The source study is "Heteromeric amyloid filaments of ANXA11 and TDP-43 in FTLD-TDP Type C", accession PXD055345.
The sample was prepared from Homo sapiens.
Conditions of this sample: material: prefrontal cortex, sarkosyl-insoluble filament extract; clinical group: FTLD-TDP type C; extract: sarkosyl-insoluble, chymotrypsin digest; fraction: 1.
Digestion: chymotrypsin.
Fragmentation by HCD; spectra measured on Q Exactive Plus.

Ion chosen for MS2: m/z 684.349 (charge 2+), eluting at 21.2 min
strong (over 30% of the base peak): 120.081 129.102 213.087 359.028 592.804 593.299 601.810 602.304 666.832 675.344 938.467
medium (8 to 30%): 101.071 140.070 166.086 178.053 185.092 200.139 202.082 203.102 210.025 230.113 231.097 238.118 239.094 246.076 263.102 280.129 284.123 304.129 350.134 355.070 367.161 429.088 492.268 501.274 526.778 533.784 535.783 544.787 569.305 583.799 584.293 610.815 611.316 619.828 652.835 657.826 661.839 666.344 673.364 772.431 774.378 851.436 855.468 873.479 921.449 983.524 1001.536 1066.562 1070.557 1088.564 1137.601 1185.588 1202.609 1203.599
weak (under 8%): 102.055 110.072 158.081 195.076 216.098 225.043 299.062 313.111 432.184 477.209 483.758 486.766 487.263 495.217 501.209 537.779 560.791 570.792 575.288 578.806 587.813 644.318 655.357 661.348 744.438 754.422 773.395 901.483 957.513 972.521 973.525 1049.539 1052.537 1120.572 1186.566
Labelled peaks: 166.086: y1 +F, 280.129: y2 +N, 367.161: y3 +S, 495.217: y4 +Q, 851.436: y7 +RVT, 938.467: y8 +S, 1066.562: y9 +K, 533.784: y9 2+, 1137.601: y10 +A, 569.305: y10 2+, 619.828: y11 2+ +T, 231.097: b2 +ET, 673.364: b6, 772.431: b7 +V, 873.479: b8 +T, 1001.536: b9 +Q, 501.274: b9 2+, 1088.564: b10 +S, 544.787: b10 2+, 1202.609: b11 +N, 601.810: b11 2+, 263.102: y2-NH3, 350.134: y3-NH3, 477.209: y4-H2O, 921.449: y8-NH3, 1049.539: y9-NH3, 1120.572: y10-NH3, 560.791: y10-NH3 2+, 611.316: y11-NH3 2+, 213.087: b2-H2O, 284.123: b3-H2O, 655.357: b6-H2O, 754.422: b7-H2O, 855.468: b8-H2O, 983.524: b9-H2O, 492.268: b9-H2O 2+, 1070.557: b10-H2O, 535.783: b10-H2O 2+, 1185.588: b11-NH3, 592.804: b11-H2O 2+, 593.299: b11-NH3 2+, 102.055: a1, 203.102: a2, 744.438: a7, 675.344: parent-H2O 2+, 200.139: internal-AK, 202.082: internal-SN, 216.098: internal-QS, 230.113: internal-TQ, 101.071: Imm-Q, 120.081: Imm-F
Leading candidate: ETAKSRVTQSNF (0.99)
Modifications: none
Monoisotopic mass: 1366.6841 Da
Matched intensity: 61%
Bonds covered: 11 of 11
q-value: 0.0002
Source protein: Non-selective voltage-gated ion channel VDAC1 (VDAC1, P21796)
Location: 158-169
Measured neutral mass: 1366.683 Da
Order not fixed by the main ion series: none